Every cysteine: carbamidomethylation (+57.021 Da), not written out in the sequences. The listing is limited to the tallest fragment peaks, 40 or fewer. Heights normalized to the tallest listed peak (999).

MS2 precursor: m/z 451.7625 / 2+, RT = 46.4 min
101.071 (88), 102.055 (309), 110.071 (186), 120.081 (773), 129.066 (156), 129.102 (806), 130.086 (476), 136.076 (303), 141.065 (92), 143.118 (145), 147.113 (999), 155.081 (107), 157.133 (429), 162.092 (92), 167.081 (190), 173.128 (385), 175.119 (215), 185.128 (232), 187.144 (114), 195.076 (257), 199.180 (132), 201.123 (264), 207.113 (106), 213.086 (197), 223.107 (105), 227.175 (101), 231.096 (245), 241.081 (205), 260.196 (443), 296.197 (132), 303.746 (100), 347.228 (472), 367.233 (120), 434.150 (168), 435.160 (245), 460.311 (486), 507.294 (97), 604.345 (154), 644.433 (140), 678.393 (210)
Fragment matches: y1 +K at 147.113, y2 +L at 260.196, y3 +S at 347.228, y4 +L at 460.311, y6 +AI at 644.433, y1-H2O at 129.102, y1-NH3 at 130.086, b2-H2O at 241.081, a1 at 102.055, a2 at 231.096
Best match: EEAILSLK, probability 0.99
Modified residues: none | Elemental formula: C40H71N9O14 | Monoisotopic mass: 901.5120 Da | Precursor error: -1.8 ppm | Intensity explained: 44% | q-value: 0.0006 | Neutral mass: 901.510 Da

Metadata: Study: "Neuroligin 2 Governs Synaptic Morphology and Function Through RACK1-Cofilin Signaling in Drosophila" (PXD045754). The sample derives from Drosophila melanogaster. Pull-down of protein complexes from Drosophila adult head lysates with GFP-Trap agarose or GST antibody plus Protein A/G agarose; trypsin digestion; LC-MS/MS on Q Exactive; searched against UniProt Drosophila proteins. Experimental condition: extract: affinity pull-down. The enzyme used for digestion was trypsin. Measured on Q Exactive (HCD).